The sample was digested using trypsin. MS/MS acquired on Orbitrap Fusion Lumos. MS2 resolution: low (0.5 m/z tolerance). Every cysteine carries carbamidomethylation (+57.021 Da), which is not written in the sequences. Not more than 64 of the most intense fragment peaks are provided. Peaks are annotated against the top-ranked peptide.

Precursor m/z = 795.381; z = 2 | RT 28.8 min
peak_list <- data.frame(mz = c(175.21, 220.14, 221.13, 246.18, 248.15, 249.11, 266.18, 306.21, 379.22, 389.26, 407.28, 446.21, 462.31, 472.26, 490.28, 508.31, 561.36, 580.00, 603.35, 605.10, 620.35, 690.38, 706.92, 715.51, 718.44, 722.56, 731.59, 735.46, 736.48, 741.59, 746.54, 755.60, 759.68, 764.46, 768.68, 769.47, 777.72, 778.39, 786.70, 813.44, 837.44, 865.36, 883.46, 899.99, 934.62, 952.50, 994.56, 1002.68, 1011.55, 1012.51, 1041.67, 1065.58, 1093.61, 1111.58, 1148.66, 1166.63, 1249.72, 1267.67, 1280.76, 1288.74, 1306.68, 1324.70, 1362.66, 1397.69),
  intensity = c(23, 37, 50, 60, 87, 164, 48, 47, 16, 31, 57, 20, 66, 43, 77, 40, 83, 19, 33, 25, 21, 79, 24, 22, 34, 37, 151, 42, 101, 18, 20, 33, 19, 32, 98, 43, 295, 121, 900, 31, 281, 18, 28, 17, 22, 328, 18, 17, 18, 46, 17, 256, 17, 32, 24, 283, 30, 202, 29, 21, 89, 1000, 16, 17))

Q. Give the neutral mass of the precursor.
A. 1588.747 Da, from (m/z − 1.00728) × 2.

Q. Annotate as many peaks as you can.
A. 175.21 (y1 +R), 246.18 (y2 +A), 462.31 (y4 +SE), 561.36 (y5 +V), 690.38 (y6 +E), 837.44 (y7 +F), 952.50 (y8 +D), 1065.58 (y9 +L), 1166.63 (y10 +T), 1267.67 (y11 +T), 1324.70 (y12 +G), 731.59 (y13²⁺ +H), 266.18 (b2 +QH), 934.62 (y8-H2O), 1148.66 (y10-H2O), 1249.72 (y11-H2O), 1306.68 (y12-H2O), 248.15 (b2-H2O), 249.11 (b2-NH3), 306.21 (b3-NH3), 407.28 (b4-NH3), 508.31 (b5-NH3), 620.35 (b6-H2O), 735.46 (b7-H2O), 736.48 (b7-NH3), 883.46 (b8-NH3), 1011.55 (b9-H2O), 1012.51 (b9-NH3), 1111.58 (b10-NH3), 1397.69 (b13-H2O), 786.70 (p-H2O²⁺)

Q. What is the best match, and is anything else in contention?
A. QHGTTLDFEVSEAR
Match confidence: 0.99

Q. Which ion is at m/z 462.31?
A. The peak at m/z 462.31 belongs to y4, i.e. the last 4 residues (SEAR), charge 1+.

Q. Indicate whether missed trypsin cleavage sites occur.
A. No.